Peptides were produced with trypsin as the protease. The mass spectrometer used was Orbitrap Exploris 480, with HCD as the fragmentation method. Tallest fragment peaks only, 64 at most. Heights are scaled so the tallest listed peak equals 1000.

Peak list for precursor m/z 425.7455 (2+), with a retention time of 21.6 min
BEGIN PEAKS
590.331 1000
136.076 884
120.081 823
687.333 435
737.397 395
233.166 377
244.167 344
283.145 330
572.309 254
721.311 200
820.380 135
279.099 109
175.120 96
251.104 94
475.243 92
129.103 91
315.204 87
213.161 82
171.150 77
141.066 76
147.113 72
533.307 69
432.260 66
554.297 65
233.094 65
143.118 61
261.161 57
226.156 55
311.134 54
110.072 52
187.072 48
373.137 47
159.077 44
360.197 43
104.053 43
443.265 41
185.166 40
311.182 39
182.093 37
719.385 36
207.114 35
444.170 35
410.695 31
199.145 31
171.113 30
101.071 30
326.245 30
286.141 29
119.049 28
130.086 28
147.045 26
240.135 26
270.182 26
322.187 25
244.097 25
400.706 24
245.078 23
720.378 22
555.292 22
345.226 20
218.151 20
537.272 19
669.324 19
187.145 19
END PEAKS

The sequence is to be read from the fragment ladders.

The precursor at m/z 425.7455 with charge 2+ has a neutral mass of 849.476 Da.

y series, C-terminal end first, starting from the mass of water plus a proton (19.018):
y1 175.120: +156.102 = R
y3 345.226: +170.106 = a gap that could be A + V, or G + L/I
y4 432.260: +87.034 = S
y5 533.307: +101.047 = T
y6 590.331: +57.024 = G
y7 737.397: +147.066 = F
Subtract the last y ion from the whole peptide (MH+): 113.09 = L/I

Partial sequence: LFGTS(170.106 Da)R. Mass does not tell L from I, so L stands for either.

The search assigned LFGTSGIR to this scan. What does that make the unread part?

170.106 Da is GI, whose residues add up to 170.106.
Peptide mass: 849.471 Da (calculated).

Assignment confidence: firm
Labelled peaks: y1+ = 175.12 | y3+ = 345.23 | y4+ = 432.26 | y5+ = 533.31 | y6+ = 590.33 | y7+ = 737.40 | b2+ = 261.16 | y7-H2O+ = 719.39 | y7-NH3+ = 720.38 | y7-H2O++ = 360.20 | a2+ = 233.17 | int GT-H2O = 141.07 | int GI-CO = 143.12 | int GT = 159.08 | int GI = 171.11 | imm(F) = 120.08